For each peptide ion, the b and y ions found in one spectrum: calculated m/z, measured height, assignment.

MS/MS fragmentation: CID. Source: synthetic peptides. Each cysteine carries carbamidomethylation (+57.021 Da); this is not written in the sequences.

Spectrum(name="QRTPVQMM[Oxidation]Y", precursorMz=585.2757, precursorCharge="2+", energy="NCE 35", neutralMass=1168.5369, msms=[(988.470,50,"b8+"),(885.384,200,"y7+"),(841.435,330,"b7+"),(784.337,210,"y6+"),(710.394,519,"b6+"),(687.284,30,"y5+"),(588.216,20,"y4+"),(521.246,30,"y8++"),(494.739,999,"b8++"),(483.267,60,"b4+"),(460.157,460,"y3+"),(421.221,140,"b7++"),(386.215,160,"b3+"),(355.701,20,"b6++"),(329.117,320,"y2+"),(285.167,150,"b2+"),(182.081,50,"y1+")])

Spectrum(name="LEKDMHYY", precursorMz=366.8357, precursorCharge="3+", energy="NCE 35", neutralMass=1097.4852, msms=[(754.355,30,"b6+"),(728.271,45,"y5+"),(613.244,30,"y4+"),(493.208,999,"y7++"),(486.256,30,"b4+"),(482.203,30,"y3+"),(459.213,227,"b7++"),(428.687,454,"y6++"),(377.681,106,"b6++"),(345.145,182,"y2+"),(243.134,121,"b2+"),(186.118,30,"b3++"),(182.081,166,"y1+")])

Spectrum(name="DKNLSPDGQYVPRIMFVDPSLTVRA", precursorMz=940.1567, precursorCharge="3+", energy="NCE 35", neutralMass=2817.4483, msms=[(1288.171,270,"y23++"),(1235.645,20,"y11+"),(1231.149,210,"y22++"),(1217.580,50,"b11+"),(1174.607,609,"y21++"),(1131.091,999,"y20++"),(1118.511,20,"b10+"),(1104.605,20,"y10+"),(1082.565,50,"y19++"),(1038.515,619,"b18++"),(1025.051,430,"y18++"),(996.540,10,"y17++"),(981.001,60,"b17++"),(957.536,20,"y9+"),(931.467,10,"b16++"),(858.468,50,"y8+"),(850.979,110,"y15++"),(827.389,10,"b8+"),(801.445,230,"y14++"),(792.412,20,"b14++"),(770.368,70,"b7+"),(752.919,70,"y13++"),(743.441,989,"y7+"),(735.870,10,"b13++"),(655.341,10,"b6+"),(559.356,20,"y5+"),(558.288,50,"b5+"),(471.256,40,"b4+"),(358.172,20,"b3+")])

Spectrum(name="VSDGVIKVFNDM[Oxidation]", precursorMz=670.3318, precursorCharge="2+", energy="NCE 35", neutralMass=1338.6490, msms=[(1240.588,10,"y11+"),(1174.610,110,"b11+"),(1153.556,90,"y10+"),(1059.583,130,"b10+"),(1038.529,110,"y9+"),(981.507,70,"y8+"),(945.540,350,"b9+"),(882.439,999,"y7+"),(798.472,280,"b8+"),(769.355,529,"y6+"),(699.404,110,"b7+"),(641.260,280,"y5+"),(620.798,90,"y11++"),(587.809,70,"b11++"),(577.282,110,"y10++"),(571.309,280,"b6+"),(542.192,220,"y4+"),(530.295,50,"b10++"),(519.768,30,"y9++"),(491.257,20,"y8++"),(473.274,40,"b9++"),(458.225,250,"b5+"),(441.723,40,"y7++"),(399.740,20,"b8++"),(395.123,190,"y3+"),(385.181,50,"y6++"),(359.156,110,"b4+"),(302.135,40,"b3+"),(281.080,90,"y2+")])

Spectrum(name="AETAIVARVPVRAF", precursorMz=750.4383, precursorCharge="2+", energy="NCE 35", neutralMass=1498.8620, msms=[(1107.652,80,"b11+"),(1014.621,20,"y9+"),(915.552,30,"y8+"),(911.531,140,"b9+"),(844.515,20,"y7+"),(812.462,140,"b8+"),(714.920,40,"y13++"),(688.414,190,"y6+"),(667.899,150,"b13++"),(656.361,20,"b7+"),(650.398,999,"y12++"),(632.380,380,"b12++"),(599.875,70,"y11++"),(589.346,230,"y5+"),(585.324,70,"b6+"),(564.356,20,"y10++"),(554.330,10,"b11++"),(507.814,40,"y9++"),(492.293,20,"y4+"),(486.256,30,"b5+"),(458.280,50,"y8++"),(456.269,10,"b9++"),(422.761,20,"y7++"),(406.735,20,"b8++"),(393.224,20,"y3+"),(373.172,40,"b4+"),(302.135,40,"b3+")])

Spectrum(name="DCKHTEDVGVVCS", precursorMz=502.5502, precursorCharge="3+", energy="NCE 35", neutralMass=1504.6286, msms=[(864.377,20,"y8+"),(771.309,20,"b6+"),(735.334,70,"y7+"),(700.800,999,"b12++"),(642.266,10,"b5+"),(620.307,589,"y6+"),(615.793,10,"y11++"),(571.251,270,"b10++"),(551.745,10,"y10++"),(521.239,10,"y5+"),(493.206,150,"b8++"),(464.217,20,"y4+"),(443.672,20,"b7++"),(386.158,20,"b6++"),(365.149,40,"y3+"),(321.637,10,"b5++"),(266.081,120,"y2+")])

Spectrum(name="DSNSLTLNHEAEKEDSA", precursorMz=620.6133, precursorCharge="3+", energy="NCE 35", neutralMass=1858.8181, msms=[(885.892,150,"b16++"),(878.374,150,"y8+"),(842.376,68,"b15++"),(829.387,999,"y15++"),(784.863,14,"b14++"),(772.365,862,"y14++"),(749.331,68,"y7+"),(731.357,27,"b7+"),(728.849,561,"y13++"),(720.342,82,"b13++"),(678.294,96,"y6+"),(672.307,944,"y12++"),(656.294,14,"b12++"),(591.773,82,"b11++"),(565.241,287,"y10++"),(556.254,41,"b10++"),(549.251,55,"y5+"),(517.225,96,"b5+"),(508.220,110,"y9++"),(491.733,27,"b9++"),(404.141,110,"b4+"),(317.109,27,"b3+"),(203.066,68,"b2+")])

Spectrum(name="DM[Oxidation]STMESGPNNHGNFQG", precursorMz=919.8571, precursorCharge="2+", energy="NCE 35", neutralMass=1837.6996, msms=[(1635.616,125,"b15+"),(1576.645,62,"y15+"),(1489.612,87,"y14+"),(1488.548,137,"b14+"),(1388.565,137,"y13+"),(1374.505,12,"b13+"),(1317.483,50,"b12+"),(1257.524,300,"y12+"),(1180.425,12,"b11+"),(1128.482,599,"y11+"),(1066.382,50,"b10+"),(1041.450,537,"y10+"),(984.428,350,"y9+"),(887.375,762,"y8+"),(882.341,999,"b16++"),(862.344,687,"y16++"),(855.286,599,"b8+"),(818.312,200,"b15++"),(798.264,225,"b7+"),(788.826,212,"y15++"),(773.333,275,"y7+"),(745.310,112,"y14++"),(744.778,162,"b14++"),(711.232,162,"b6+"),(694.786,87,"y13++"),(687.756,50,"b13++"),(659.290,250,"y6+"),(629.266,50,"y12++"),(582.190,62,"b5+"),(522.231,25,"y5+"),(521.228,12,"y10++"),(451.149,287,"b4+"),(444.191,37,"y8++"),(351.166,62,"y3+"),(350.102,37,"b3+"),(263.070,25,"b2+")])

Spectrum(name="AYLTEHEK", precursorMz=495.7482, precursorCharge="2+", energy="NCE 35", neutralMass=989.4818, msms=[(919.452,10,"y7+"),(844.384,90,"b7+"),(756.389,999,"y6+"),(715.341,400,"b6+"),(643.305,719,"y5+"),(578.282,20,"b5+"),(542.257,130,"y4+"),(460.230,240,"y7++"),(449.239,50,"b4+"),(422.695,30,"b7++"),(413.214,100,"y3+"),(378.698,380,"y6++"),(348.192,100,"b3+"),(322.156,10,"y5++"),(276.155,300,"y2+"),(271.632,10,"y4++"),(235.108,400,"b2+"),(147.113,20,"y1+")])

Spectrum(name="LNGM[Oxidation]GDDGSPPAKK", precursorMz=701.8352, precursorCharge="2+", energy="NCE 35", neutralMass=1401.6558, msms=[(1256.558,14,"b13+"),(1175.536,69,"y12+"),(1128.463,42,"b12+"),(1118.515,28,"y11+"),(971.479,180,"y10+"),(960.373,14,"b10+"),(914.458,28,"y9+"),(863.320,83,"b9+"),(799.431,305,"y8+"),(719.266,125,"b7+"),(684.404,999,"y7+"),(645.293,111,"y13++"),(628.782,28,"b13++"),(627.382,55,"y6+"),(604.240,111,"b6+"),(588.272,500,"y12++"),(559.761,97,"y11++"),(540.350,472,"y5+"),(443.298,83,"y4+"),(432.191,28,"b4+"),(285.156,28,"b3+"),(275.208,14,"y2+"),(228.134,14,"b2+")])

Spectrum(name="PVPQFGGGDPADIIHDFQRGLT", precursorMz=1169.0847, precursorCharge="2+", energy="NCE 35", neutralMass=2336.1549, msms=[(1768.861,40,"y17+"),(1763.839,10,"b17+"),(1711.840,10,"y16+"),(1654.818,10,"y15+"),(1616.770,40,"b16+"),(1501.743,20,"b15+"),(1482.770,480,"y13+"),(1364.684,30,"b14+"),(1314.680,20,"y11+"),(1251.600,20,"b13+"),(1199.653,110,"y10+"),(1138.516,90,"b12+"),(1120.558,20,"y21++"),(1109.556,220,"b21++"),(1086.569,70,"y9+"),(1071.024,999,"y20++"),(1053.014,40,"b20++"),(1024.503,30,"b19++"),(1023.489,10,"b11+"),(1022.498,10,"y19++"),(973.485,100,"y8+"),(958.469,40,"y18++"),(856.424,40,"y16++"),(855.400,140,"b9+"),(836.426,50,"y7+"),(827.913,10,"y15++"),(721.399,80,"y6+")])

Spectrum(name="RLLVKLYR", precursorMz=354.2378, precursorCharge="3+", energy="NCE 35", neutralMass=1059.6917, msms=[(678.430,20,"y5+"),(610.440,170,"b5+"),(579.361,180,"y4+"),(482.345,829,"b4+"),(452.803,260,"y7++"),(451.266,999,"y3+"),(443.797,10,"b7++"),(383.277,370,"b3+"),(362.266,160,"b6++"),(339.719,70,"y5++"),(338.182,539,"y2+"),(305.724,30,"b5++"),(290.184,210,"y4++"),(270.192,50,"b2+"),(226.137,170,"y3++"),(175.119,70,"y1+")])

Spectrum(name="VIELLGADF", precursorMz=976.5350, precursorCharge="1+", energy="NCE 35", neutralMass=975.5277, msms=[(811.456,999,"b8+"),(764.383,120,"y7+"),(696.429,989,"b7+"),(635.340,190,"y6+"),(625.392,190,"b6+"),(568.370,410,"b5+"),(522.256,150,"y5+"),(455.286,190,"b4+"),(409.172,30,"y4+"),(342.202,50,"b3+")])

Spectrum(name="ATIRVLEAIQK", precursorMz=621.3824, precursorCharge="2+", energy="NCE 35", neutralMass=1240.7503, msms=[(1095.652,500,"b10+"),(967.594,999,"b9+"),(854.509,569,"b8+"),(800.488,30,"y7+"),(783.472,689,"b7+"),(701.419,50,"y6+"),(654.430,190,"b6+"),(588.335,100,"y5+"),(585.864,10,"y10++"),(541.346,40,"b5+"),(535.340,120,"y9++"),(484.300,20,"b9++"),(459.293,490,"y4+"),(442.277,70,"b4+"),(427.758,80,"b8++"),(392.240,20,"b7++"),(388.255,90,"y3+"),(294.671,20,"y5++"),(275.171,180,"y2+")])